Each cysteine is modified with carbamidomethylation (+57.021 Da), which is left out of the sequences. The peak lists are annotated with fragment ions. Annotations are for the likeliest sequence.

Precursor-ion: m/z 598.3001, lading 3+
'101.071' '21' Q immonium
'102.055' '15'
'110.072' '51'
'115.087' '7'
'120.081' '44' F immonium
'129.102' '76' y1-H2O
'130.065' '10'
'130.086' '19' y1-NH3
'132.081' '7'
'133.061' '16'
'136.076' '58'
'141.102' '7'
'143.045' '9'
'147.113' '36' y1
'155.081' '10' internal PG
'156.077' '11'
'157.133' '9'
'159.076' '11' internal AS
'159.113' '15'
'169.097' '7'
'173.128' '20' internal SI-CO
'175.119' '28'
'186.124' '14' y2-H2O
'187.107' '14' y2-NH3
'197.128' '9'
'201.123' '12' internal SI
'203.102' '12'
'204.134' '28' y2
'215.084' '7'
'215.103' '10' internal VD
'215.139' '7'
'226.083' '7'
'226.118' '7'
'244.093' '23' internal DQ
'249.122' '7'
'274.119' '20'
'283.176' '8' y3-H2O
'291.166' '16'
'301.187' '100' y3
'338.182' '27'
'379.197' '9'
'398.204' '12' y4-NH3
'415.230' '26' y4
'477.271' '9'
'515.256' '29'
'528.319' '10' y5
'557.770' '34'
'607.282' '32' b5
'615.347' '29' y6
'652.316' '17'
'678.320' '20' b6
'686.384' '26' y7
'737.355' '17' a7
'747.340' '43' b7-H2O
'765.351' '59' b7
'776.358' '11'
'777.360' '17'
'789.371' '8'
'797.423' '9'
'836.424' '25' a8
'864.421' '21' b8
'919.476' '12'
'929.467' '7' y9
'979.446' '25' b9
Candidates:
- STRFDASVDQASINPGK, probability 99%
Modifications: none
Chemical formula: C75H121N23O28
Calculated monoisotopic mass: 1791.8751 Da
Precursor mass error: +1.9 ppm
Matched intensity: 60%
Bonds covered: 12 of 16
Source protein: Hexokinase-3 (HK3, P52790)
Protein positions: 728-744
Neutral mass: 1791.878 Da
Residues whose order the peaks leave open: S1-D5

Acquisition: Biological source: Homo sapiens. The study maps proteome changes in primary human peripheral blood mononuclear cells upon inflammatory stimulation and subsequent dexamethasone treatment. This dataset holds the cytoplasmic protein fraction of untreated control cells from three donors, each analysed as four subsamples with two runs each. Conditions of this sample: material: peripheral blood mononuclear cells; treatment: untreated control; extract: cytoplasmic proteins; method: LC-MS/MS, Q Exactive. Method used for fragmentation: HCD.